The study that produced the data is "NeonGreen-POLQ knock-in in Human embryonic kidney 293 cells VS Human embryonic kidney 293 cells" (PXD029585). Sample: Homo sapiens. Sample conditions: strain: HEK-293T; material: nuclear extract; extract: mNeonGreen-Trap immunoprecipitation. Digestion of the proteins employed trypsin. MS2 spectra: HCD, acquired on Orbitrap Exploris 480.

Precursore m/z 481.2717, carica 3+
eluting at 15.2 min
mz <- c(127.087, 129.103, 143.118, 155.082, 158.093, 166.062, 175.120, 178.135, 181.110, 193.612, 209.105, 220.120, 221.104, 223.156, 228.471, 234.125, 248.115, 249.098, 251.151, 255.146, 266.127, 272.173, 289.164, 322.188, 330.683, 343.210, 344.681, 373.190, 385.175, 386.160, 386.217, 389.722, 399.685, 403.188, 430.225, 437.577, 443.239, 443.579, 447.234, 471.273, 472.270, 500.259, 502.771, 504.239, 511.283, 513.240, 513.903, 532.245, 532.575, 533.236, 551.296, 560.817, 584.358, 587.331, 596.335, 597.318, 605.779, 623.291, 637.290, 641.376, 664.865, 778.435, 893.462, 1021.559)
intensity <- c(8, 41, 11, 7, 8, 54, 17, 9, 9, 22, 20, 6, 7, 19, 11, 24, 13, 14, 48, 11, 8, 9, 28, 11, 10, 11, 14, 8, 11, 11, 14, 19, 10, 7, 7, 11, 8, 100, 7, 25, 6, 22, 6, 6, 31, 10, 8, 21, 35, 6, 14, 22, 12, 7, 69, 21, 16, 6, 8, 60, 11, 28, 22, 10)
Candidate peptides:
  IHAVKDHGLQAPR [99%]
Calculated mass: 1440.7950 Da; Share of listed intensity explained: 52%; Cleavages seen: 12 of 12; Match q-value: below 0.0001; Order taken from the database: none
Peaks accounted for:
m/z 158.093: y(1)-NH3
m/z 175.120: y(1)
m/z 181.110: internal-HA-CO
m/z 209.105: internal-HA
m/z 223.156: a(2)
m/z 251.151: b(2)
m/z 255.146: y(2)-NH3
m/z 272.173: y(2)
m/z 322.188: b(3)
m/z 343.210: y(3)
m/z 389.722: y(7)^2
m/z 443.579: y(12)^3
m/z 447.234: y(8)^2
m/z 471.273: y(4)
m/z 502.771: y(9)-NH3^2
m/z 511.283: y(9)^2
m/z 560.817: y(10)^2
m/z 584.358: y(5)
m/z 587.331: y(11)-H2O^2
m/z 596.335: y(11)^2
m/z 641.376: y(6)
m/z 664.865: y(12)^2
m/z 778.435: y(7)
m/z 893.462: y(8)
m/z 1021.559: y(9)